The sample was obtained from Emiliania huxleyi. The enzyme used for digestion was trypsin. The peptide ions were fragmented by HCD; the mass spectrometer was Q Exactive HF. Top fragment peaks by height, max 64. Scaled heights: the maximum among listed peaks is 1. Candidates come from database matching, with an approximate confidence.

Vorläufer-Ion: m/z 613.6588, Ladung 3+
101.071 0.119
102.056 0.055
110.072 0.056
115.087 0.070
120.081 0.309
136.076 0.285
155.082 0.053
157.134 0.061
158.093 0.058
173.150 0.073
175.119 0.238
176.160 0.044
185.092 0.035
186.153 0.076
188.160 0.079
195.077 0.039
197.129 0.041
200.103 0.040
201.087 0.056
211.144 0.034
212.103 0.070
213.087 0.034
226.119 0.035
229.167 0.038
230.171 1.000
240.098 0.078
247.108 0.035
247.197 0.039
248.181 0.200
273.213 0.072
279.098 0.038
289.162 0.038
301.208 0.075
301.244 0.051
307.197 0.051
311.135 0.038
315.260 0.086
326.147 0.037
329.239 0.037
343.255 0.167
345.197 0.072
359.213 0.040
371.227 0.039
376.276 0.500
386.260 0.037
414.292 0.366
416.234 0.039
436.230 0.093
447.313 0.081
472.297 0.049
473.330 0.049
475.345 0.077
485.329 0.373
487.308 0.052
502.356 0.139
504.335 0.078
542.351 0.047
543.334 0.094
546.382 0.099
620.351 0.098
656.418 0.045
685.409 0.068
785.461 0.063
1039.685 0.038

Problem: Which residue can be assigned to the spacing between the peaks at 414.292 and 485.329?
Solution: Gap 71.037: alanine (A), residue mass 71.037.

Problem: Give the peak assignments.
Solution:
- y1 +R, 175.119
- y2 +N, 289.162
- y3 +F, 436.230
- y5 +AI, 620.351
- b1 +[TMT6plex]-I, 343.255
- b2 +A, 414.292
- b3 +A, 485.329
- y1-NH3, 158.093
- a1, 315.260
- immonium Q, 101.071
- immonium E, 102.056
- immonium F, 120.081
- immonium Y, 136.076
- intact tag, 230.171

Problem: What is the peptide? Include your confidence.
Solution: [TMT6plex]-IAAQQAEYDAIFNR
P(correct): 99%

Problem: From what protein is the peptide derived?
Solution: Uncharacterized protein (EMIHUDRAFT_468513, R1D3U4), residues 697 to 710.

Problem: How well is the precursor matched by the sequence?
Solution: The expected m/z is 613.6581, making the error +1.1 ppm.